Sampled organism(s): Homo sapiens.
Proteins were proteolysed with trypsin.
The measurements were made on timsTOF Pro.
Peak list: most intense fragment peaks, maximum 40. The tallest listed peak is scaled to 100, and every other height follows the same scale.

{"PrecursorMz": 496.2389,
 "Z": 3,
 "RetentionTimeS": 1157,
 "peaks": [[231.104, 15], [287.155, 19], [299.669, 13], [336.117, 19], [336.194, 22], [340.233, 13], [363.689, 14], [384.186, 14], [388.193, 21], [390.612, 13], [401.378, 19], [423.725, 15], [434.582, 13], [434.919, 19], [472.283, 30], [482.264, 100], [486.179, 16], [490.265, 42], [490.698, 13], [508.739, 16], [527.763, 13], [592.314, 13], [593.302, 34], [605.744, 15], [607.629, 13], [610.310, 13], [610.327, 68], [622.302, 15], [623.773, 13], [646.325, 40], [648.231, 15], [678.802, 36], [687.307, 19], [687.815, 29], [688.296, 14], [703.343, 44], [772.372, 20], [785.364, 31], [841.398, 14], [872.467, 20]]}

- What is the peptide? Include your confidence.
  LKTEC[+71.0371]GC[+71.0371]QFTSK
Match probability: 0.99

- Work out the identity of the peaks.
  y4+: 482.264
y5+: 610.327
y7+: 841.398
y11++: 687.307
b4+: 472.283
b5+: 646.325
b6+: 703.343
y5-H2O+: 592.314
y5-NH3+: 593.302
y11-NH3++: 678.802

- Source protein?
  Cullin-3 (CUL3, Q13618), residues 458 to 469.

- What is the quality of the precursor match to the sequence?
  Theoretical m/z = 496.2391, thus error = -0.5 ppm.